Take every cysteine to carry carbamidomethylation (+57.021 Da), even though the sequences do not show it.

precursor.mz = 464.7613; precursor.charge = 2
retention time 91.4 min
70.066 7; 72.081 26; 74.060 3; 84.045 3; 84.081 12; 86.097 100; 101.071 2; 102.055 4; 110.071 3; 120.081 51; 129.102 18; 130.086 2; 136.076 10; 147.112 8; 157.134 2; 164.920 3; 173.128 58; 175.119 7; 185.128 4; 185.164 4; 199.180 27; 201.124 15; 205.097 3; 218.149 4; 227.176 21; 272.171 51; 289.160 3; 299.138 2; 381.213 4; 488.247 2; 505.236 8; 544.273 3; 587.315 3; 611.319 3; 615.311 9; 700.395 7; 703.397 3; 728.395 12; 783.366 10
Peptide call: SIIAYYAK
Probability: 0.99
Matched intensity: 60%
Backbone bonds with an ion: 6 of 7
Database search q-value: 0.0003
Protein: RS16, ribosomal protein 16 40S small ribosomal subunit (RS16, B8BZD7)
Residues: 88-95
Measured neutral mass: 927.508 Da
Order taken from the database: S1-I2
Marked peaks: 86.097 (L/I immonium), 173.128 (a_2), 199.180 (int(II-CO)), 227.176 (int(II)), 129.102 (y_1-H2O), 201.124 (b_2), 84.081 (K-NH3 immonium), 728.395 (y_6), 136.076 (Y immonium), 615.311 (y_5), 147.112 (y_1), 381.213 (y_3), 218.149 (y_2), 185.128 (int(IA)), 544.273 (y_4), 157.134 (int(IA-CO)), 130.086 (y_1-NH3)

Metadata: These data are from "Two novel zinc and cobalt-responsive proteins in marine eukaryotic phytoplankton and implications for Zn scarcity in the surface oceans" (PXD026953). Experimental condition: organism: Thalassiosira pseudonana; strain: CCMP1335; material: whole cells; treatment: zinc added (no cobalt); time: log phase; medium: EDTA-buffered trace metal seawater medium. Proteolysis was carried out with trypsin. Tandem mass spectra were obtained on Q Exactive.